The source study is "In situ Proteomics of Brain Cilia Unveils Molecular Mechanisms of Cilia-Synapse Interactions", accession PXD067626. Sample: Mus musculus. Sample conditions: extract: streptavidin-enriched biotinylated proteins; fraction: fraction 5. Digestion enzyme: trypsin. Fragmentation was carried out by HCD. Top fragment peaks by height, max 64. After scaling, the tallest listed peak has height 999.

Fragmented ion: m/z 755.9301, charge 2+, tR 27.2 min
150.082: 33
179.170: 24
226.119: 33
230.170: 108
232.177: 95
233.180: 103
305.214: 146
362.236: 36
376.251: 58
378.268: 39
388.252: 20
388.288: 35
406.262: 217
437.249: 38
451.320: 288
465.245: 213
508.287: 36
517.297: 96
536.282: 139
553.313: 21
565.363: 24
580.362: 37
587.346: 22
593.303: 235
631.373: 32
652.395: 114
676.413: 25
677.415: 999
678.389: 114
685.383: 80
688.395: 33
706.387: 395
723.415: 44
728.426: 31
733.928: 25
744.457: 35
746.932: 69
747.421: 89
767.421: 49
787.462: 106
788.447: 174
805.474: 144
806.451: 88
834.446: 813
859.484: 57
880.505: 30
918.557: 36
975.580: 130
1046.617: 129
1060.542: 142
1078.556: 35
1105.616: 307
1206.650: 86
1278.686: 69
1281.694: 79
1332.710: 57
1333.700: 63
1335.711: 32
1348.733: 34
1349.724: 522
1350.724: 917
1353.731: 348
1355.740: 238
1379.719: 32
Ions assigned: 451.32 is y1 +K(+304.21), 580.36 is y2 +E, 677.42 is y3 +P, 805.47 is y4 +Q, 918.56 is y5 +I, 975.58 is y6 +G, 1046.62 is y7 +A, 465.25 is b1 +(+304.21)-C(+57.02), 536.28 is b2 +A, 593.30 is b3 +G, 706.39 is b4 +I, 834.45 is b5 +Q, 1060.54 is b7 +PE, 787.46 is y4-H2O, 788.45 is y4-NH3, 437.25 is a1, 508.29 is a2, 678.39 is a4, 806.45 is a5, 746.93 is p-H2O++, 747.42 is p-NH3++, 226.12 is int(QP), 305.21 is intact tag
Best candidate: (+304.21)-C(+57.02)AGIQPEK(+304.21)
Estimated confidence: 99%
Modifications: a TMTpro tag on the N-terminus, carbamidomethylation on C1 and a TMTpro tag on K8
Formula: C53[13C]14H113N13[15N]4O19S
Calculated monoisotopic mass: 1509.8470 Da
Share of listed intensity explained: 52%
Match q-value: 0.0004
Protein's organism: Mus musculus
Observed mass: 1509.846 Da
Cleavage: one end was not made by the enzyme